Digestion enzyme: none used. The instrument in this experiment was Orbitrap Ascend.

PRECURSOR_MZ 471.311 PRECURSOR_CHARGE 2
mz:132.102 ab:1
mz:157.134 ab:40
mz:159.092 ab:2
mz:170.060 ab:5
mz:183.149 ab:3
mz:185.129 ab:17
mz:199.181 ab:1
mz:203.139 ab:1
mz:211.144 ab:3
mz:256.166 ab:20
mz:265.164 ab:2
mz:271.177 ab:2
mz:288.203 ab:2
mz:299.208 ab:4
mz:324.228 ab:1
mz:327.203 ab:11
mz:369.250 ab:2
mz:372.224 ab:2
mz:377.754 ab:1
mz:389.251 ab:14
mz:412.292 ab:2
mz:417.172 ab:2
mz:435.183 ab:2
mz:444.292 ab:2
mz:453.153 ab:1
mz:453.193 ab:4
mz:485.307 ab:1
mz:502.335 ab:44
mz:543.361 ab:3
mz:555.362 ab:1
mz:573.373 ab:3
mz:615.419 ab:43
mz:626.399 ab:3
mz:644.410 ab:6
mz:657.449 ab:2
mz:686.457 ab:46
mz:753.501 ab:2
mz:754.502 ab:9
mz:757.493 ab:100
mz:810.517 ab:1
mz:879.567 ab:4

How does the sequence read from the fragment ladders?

The precursor m/z of 471.311 at charge 2+ translates to a neutral mass of 940.607 Da.

From the C-terminus, the y series, with water plus one proton (19.018) as its origin:
y1 132.102: +113.084 = L/I
y2 288.203: +156.101 = R
y3 389.251: +101.048 = T
y4 502.335: +113.084 = L/I
y5 615.419: +113.084 = L/I
y6 686.457: +71.038 = A
y7 757.493: +71.036 = A
Last y ion to MH+: 184.12 = a gap consistent with A + L/I

Series: b; read from: N-terminus; start: a proton (1.007):
b2 185.129: +184.122 = a gap consistent with A + L/I
b3 256.166: +71.037 = A
b4 327.203: +71.037 = A
b? 810.517: +483.314 = a gap, not read here
The gap from the last b ion to the whole peptide (MH+, less water) is 113.09, which corresponds to L/I

Together the steps give [184.122 Da]AALLTRL, with each open stretch written as its mass. L stands for leucine or isoleucine, which have the same mass.

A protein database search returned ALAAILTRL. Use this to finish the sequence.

AL accounts for the 184.122 gap (calc. 184.121).
Calculated mass 940.607 Da; observed 940.607 Da.

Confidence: 99%
Assigned peaks: y1 = 132.102, a2 = 157.134, b2 = 185.129, b3 = 256.166, y2-17 = 271.177, y2 = 288.203, y5-18^2 = 299.208, b4 = 327.203, LAAI internal = 369.250, y3-17 = 372.224, y3 = 389.251, y4-17 = 485.307, y4 = 502.335, y5 = 615.419, y6 = 686.457, y7 = 757.493, b8 = 810.517